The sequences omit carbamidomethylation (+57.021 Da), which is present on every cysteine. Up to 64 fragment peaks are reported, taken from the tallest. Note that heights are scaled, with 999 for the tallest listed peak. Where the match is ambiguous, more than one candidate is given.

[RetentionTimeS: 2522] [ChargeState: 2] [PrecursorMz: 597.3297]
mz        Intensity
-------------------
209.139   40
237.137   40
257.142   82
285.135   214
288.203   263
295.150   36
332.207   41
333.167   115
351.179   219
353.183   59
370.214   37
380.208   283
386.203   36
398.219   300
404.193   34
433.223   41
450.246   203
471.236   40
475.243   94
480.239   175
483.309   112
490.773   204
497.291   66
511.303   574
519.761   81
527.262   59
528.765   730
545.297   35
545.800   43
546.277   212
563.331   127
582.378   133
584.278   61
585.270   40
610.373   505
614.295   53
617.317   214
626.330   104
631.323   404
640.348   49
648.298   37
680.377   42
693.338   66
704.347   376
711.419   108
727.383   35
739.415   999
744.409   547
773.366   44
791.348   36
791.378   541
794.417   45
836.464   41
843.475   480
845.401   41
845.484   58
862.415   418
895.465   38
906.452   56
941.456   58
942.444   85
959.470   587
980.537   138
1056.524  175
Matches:
1. NVHVLPMDIR	99%
Calculated mass: 1192.6387 Da | Neutral mass: 1192.645 Da | Order not fixed by the main ion series: N1-V2, P6-D8, I9-R10
Annotation:
288.203: y2
333.167: b3-H2O
351.179: b3
386.203: y3-NH3
433.223: b4-NH3
450.246: b4
490.773: y8++
563.331: b5
614.295: y5-NH3
631.323: y5
727.383: y6-NH3
744.409: y6
843.475: y7
906.452: b8
980.537: y8

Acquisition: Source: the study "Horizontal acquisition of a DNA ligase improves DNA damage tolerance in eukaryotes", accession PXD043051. Taxonomy: Adineta vaga. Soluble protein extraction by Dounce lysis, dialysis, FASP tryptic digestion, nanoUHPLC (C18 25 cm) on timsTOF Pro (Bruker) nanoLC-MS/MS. The sample: material: whole animal soluble protein extract. The proteins were cleaved with trypsin. Recorded on timsTOF Pro.